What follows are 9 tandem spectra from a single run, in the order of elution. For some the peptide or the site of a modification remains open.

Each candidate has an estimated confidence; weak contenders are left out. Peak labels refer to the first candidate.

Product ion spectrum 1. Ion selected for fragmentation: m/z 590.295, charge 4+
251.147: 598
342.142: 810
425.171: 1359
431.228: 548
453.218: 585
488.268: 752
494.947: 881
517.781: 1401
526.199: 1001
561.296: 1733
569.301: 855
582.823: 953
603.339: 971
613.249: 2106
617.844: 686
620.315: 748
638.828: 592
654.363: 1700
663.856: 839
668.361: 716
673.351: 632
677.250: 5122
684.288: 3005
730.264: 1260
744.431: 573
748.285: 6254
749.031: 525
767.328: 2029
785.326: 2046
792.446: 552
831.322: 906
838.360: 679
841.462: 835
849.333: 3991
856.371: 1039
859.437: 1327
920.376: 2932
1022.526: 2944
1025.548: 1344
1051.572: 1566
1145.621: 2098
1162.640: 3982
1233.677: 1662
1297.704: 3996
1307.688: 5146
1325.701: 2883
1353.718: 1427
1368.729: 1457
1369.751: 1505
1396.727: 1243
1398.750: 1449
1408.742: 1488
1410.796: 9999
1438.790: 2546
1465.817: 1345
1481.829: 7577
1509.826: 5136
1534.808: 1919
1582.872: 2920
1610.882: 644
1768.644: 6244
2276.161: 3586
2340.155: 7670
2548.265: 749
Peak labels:
mz,ion
342.142,y3
425.171,y8++
517.781,b9++
561.296,b15+++
613.249,y6-CH4SO
654.363,b11-H2O++
677.250,y6
684.288,y7-CH4SO
730.264,y7-H2O
748.285,y7
785.326,y8-CH4SO
831.322,y8-H2O
841.462,b15++
849.333,y8
856.371,y9-CH4SO
920.376,y9
1145.621,b10-NH3
1162.640,b10
1297.704,a11
1307.688,b11-H2O
1325.701,b11
1410.796,a12
1438.790,b12
1481.829,a13
1509.826,b13
1582.872,a14
1610.882,b14
What it could be: {"KRPSQRHGSKYLATASTM(+15.99)DHA": 0.90}
Order taken from the database: K1-S9, S16-M18, D19-A21

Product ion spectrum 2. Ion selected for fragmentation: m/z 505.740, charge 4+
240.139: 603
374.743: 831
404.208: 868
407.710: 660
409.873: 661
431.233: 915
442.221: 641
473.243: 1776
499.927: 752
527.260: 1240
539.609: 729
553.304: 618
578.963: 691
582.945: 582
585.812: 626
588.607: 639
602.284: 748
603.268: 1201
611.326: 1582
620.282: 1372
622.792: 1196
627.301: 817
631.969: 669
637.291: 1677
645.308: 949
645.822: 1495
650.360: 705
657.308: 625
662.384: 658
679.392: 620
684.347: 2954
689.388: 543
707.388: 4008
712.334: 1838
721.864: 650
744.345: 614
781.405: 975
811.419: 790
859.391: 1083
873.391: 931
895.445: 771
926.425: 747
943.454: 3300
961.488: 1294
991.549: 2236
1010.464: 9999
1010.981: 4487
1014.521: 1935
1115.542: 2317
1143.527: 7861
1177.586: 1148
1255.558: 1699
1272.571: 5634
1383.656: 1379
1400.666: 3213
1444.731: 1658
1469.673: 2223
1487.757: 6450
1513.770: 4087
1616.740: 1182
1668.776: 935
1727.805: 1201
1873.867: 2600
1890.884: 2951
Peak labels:
mz,ion
404.208,y3
407.710,b7++
602.284,y5-H2O
603.268,y5-NH3
620.282,y5
744.345,b13++
873.391,b15++
926.425,b8-NH3
943.454,b8
1010.464,p++
1010.981,p++ 13C
1115.542,a10
1143.527,b10
1255.558,b11-NH3
1272.571,b11
1383.656,b12-NH3
1400.666,b12
1469.673,b13-H2O
1616.740,b14
1873.867,b16
What it could be: {"SVREARDEAEEKSEEKQ": 0.99}
Order taken from the database: S1-D7, A9-E10

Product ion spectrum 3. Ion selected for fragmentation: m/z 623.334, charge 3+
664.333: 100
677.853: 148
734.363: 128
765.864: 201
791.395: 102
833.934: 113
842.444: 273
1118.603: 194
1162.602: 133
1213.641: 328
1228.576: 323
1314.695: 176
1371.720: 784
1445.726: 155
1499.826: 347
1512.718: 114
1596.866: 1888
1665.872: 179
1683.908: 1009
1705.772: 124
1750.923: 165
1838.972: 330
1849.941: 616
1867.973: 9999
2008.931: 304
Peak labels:
mz,ion
677.853,y13-NH3++
734.363,b8-H2O
833.934,y16-NH3++
842.444,y16++
1213.641,y11
1314.695,y12
1371.720,y13
1499.826,y14
1596.866,y15
1665.872,y16-H2O
1683.908,y16
1867.973,p
What it could be: {"SPSPKGTPEKASERAGLR": 0.90}
Order taken from the database: S1-P2, P8-R18

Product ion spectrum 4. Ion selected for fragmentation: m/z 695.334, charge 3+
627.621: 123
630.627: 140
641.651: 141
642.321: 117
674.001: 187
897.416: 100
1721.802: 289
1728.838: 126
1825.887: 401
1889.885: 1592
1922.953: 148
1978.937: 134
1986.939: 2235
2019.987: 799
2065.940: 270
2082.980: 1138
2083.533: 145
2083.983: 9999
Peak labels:
mz,ion
630.627,y17+++
674.001,p-CH4SO+++
1721.802,y15
1728.838,y16-CH4SO
1825.887,y17-CH4SO
1889.885,y17
1922.953,y18-CH4SO
1978.937,b18
1986.939,y18
2083.983,p
What it could be: {"PPPAPM(+15.99)QDRSPSPRHPDVS": 0.60}

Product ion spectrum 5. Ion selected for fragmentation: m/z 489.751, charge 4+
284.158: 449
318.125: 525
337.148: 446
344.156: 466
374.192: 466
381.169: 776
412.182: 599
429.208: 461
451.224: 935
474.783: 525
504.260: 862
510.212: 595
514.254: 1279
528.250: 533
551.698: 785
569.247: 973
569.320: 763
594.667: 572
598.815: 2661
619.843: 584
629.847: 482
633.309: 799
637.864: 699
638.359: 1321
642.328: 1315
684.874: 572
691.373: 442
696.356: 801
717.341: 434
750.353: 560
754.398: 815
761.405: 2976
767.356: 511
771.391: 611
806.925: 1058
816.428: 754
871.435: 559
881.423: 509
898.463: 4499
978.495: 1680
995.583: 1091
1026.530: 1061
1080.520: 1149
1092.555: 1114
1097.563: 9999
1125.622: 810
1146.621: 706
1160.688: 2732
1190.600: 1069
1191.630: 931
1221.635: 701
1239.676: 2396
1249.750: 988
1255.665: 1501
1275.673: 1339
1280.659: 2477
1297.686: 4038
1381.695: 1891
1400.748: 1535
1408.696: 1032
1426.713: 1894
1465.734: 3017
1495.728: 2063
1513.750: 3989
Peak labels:
mz,ion
318.125,SET internal
504.260,y4
598.815,y10++
633.309,y5
761.405,y6
806.925,y14++
871.435,y15++
881.423,y7-NH3
898.463,y7
978.495,p++
1026.530,y8
1080.520,y9-NH3
1097.563,y9
1280.659,y11-NH3
1297.686,y11
1408.696,y12-H2O
1426.713,y12
1495.728,y13-H2O
1513.750,y13
What it could be: {"LTEVSETVAQHKEERLS": 0.99}
Order taken from the database: L1-T2, E14-S17

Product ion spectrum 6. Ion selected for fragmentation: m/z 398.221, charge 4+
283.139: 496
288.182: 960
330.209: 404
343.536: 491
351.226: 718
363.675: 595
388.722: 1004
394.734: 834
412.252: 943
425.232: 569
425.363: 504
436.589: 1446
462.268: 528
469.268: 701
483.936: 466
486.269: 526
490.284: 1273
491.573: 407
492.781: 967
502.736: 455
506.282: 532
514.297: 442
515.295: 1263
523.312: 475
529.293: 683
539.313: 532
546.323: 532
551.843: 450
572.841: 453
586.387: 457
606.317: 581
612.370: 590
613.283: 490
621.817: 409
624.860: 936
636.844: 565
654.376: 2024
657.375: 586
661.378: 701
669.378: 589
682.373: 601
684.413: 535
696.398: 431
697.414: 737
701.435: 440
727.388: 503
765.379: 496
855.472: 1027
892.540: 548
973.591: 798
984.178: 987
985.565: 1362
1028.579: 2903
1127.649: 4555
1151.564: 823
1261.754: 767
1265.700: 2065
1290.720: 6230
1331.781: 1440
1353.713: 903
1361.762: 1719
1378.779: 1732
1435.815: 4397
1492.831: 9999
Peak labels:
mz,ion
283.139,b4
351.226,y6++
394.734,y7++
436.589,y11+++
514.297,y9-H2O++
523.312,y9++
572.841,y10++
654.376,y11++
684.413,y6-NH3
701.435,y6
1028.579,y9-NH3
1127.649,y10-NH3
1290.720,y11-NH3
1361.762,y12-NH3
1378.779,y12
1435.815,y13
1492.831,y14
What it could be: {"PGGAYVTRSSAVRLR": 0.99}
Order taken from the database: T7-R8, S10-R15

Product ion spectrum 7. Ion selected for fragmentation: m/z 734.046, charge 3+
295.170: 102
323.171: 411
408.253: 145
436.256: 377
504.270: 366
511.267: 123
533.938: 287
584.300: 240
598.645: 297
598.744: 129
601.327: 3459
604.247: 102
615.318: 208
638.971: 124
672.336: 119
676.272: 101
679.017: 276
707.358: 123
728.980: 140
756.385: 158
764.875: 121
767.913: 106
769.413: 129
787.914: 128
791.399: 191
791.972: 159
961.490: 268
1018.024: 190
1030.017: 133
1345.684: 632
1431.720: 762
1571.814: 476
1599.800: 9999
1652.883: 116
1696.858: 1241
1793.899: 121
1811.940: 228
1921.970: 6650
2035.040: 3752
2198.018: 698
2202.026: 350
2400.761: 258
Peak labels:
mz,ion
323.171,PPQ internal
436.256,PPQL internal
504.270,y4
584.300,y5-NH3
601.327,y5
615.318,b10++
707.358,b12-H2O++
756.385,b13-NH3++
764.875,b13++
769.413,y7
791.399,b14-H2O++
961.490,b17++
1018.024,b18++
1431.720,b12
1571.814,a14
1599.800,b14
1696.858,b15
1793.899,b16
1921.970,b17
2035.040,b18
What it could be: {"RIRFILGEEDDSPAPPQLF": 0.90}
Order taken from the database: R1-D10, D11-S12

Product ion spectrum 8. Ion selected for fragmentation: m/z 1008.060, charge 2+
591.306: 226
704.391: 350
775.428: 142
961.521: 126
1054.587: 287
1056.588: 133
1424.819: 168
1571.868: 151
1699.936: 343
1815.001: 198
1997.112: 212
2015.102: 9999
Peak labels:
mz,ion
591.306,b5
704.391,b6
775.428,b7
961.521,b9
1054.587,y9
1424.819,y13
1571.868,y14
1699.936,y15
1815.001,y16
2015.102,p
What it could be: {"SLDKFLASVSTVLTSKYR": 0.90}
Order taken from the database: S1-L2, S8-V9, S10-R18

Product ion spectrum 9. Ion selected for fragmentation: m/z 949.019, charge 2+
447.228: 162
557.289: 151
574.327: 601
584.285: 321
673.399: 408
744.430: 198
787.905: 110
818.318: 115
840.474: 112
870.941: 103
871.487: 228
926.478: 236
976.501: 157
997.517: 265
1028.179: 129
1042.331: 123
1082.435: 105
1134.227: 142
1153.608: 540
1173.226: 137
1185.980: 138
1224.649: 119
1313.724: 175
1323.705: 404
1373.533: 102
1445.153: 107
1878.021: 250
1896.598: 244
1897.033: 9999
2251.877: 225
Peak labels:
mz,ion
447.228,y3
557.289,b5-NH3
574.327,b5
584.285,y4
673.399,b6
744.430,b7
871.487,b17++
926.478,y8
997.517,y9
1153.608,y11
1224.649,y12
1313.724,b14
1323.705,y13
1897.033,p
What it could be: {"AFQKVVAGVASALAHKYH": 0.90}
Order taken from the database: A1-V5, G8-V9, S11-A14, K16-Y17

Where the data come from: Source organism: Rattus norvegicus. Recorded for this sample: material: striatal slice releasate; extract: C18 microbead capture. The peptides were not produced by a protease digestion step. MS/MS acquired on timsTOF Pro 2.